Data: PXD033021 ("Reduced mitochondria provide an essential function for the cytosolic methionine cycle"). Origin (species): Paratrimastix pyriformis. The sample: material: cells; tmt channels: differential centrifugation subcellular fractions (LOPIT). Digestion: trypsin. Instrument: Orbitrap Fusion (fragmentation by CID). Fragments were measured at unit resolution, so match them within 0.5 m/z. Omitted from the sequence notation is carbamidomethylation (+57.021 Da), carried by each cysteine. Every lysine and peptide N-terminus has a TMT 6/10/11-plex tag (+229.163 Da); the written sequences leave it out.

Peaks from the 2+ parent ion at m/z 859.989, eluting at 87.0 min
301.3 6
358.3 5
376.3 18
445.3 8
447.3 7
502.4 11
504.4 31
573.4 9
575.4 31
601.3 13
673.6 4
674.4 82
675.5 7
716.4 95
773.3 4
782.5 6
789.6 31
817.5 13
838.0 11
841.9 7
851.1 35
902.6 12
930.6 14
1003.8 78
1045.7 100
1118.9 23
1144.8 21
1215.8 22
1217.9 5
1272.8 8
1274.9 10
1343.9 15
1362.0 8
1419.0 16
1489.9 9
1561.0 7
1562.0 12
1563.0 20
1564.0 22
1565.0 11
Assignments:
m/z 301.3: b1+
m/z 376.3: y1+
m/z 445.3: b3+
m/z 447.3: y2+
m/z 502.4: b4+
m/z 504.4: y3+
m/z 573.4: a5+
m/z 575.4: y4+
m/z 601.3: b5+
m/z 674.4: y5+
m/z 675.5: y5+ iso1
m/z 716.4: b6+
m/z 789.6: y6+
m/z 817.5: b7+
m/z 851.1: p-H2O++
m/z 902.6: y7+
m/z 930.6: b8+
m/z 1003.8: y8+
m/z 1045.7: b9+
m/z 1118.9: y9+
m/z 1144.8: b10+
m/z 1215.8: b11+
m/z 1217.9: y10+
m/z 1272.8: b12+
m/z 1274.9: y11+
m/z 1343.9: b13+
m/z 1362.0: y12+
m/z 1419.0: y13+
Putative peptide: AGSGVDTIDVAGAK 0.99
Modified residues: only the fixed ones
Calculated mass: 1717.9616 Da
Backbone bonds with an ion: 13 of 13
Protein's organism: Paratrimastix pyriformis
Precursor neutral mass: 1717.963 Da
Order not shown by the fragments: none